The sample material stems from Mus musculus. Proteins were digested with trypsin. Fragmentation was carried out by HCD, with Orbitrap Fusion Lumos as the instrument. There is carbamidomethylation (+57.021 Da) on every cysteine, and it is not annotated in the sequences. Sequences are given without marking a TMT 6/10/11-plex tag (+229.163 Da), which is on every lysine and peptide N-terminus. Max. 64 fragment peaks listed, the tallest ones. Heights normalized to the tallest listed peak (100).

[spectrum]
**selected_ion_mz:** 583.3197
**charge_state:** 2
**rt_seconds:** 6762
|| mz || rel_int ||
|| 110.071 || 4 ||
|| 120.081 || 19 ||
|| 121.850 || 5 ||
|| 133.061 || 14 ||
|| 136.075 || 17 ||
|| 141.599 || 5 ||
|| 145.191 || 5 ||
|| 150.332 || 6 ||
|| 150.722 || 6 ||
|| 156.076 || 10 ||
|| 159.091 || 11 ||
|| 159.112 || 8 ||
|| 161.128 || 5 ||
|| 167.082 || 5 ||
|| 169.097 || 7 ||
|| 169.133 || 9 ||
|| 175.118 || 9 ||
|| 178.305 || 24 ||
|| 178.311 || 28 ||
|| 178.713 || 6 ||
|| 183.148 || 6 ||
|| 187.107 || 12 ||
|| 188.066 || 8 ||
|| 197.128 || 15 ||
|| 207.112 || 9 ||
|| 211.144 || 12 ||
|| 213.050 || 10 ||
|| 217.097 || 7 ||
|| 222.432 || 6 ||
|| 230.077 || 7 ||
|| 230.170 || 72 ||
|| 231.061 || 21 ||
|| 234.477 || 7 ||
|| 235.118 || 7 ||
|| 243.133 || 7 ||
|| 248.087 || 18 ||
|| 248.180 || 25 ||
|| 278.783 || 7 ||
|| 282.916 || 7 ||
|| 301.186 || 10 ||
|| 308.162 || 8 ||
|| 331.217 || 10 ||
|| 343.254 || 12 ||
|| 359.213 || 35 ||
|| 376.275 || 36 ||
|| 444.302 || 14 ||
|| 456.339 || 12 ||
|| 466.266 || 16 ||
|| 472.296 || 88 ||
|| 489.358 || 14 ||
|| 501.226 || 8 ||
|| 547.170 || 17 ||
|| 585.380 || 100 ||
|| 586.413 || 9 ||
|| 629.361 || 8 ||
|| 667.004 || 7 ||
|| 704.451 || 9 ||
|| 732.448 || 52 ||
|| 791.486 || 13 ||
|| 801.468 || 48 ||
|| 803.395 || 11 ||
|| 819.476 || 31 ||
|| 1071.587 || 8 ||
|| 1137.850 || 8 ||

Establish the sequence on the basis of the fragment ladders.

With a charge of 2+, the precursor at m/z 583.3197 amounts to 1164.625 Da as a neutral molecule.

b ions, from the N-terminus, starting at a proton (1.007):
b1 359.213: +358.206 = E with the terminal +229.16
b2 472.296: +113.083 = L/I
b3 585.380: +113.084 = L/I
b4 732.448: +147.068 = F
b5 819.476: +87.028 = S
From the last b ion to the whole peptide (MH+, less water): 328.15 = an open gap

That gives ELLFS[gap 328.15]; these steps do not settle the rest. Each L may be isoleucine.

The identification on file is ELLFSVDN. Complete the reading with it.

VDN accounts for the 328.15 gap (calc. 328.138).
The whole peptide comes to 1164.623 Da, against 1164.625 measured.

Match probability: 99%
Marked peaks: 120.08 -> imm F; 133.06 -> y1; 159.11 -> internal SV-CO; 169.10 -> internal SV-H2O; 187.11 -> internal SV; 230.08 -> y2-H2O; 230.17 -> cleaved tag; 231.06 -> y2-NH3; 248.09 -> y2; 331.22 -> a1; 359.21 -> b1; 444.30 -> a2; 472.30 -> b2; 585.38 -> b3; 704.45 -> a4; 732.45 -> b4; 791.49 -> a5; 801.47 -> b5-H2O; 819.48 -> b5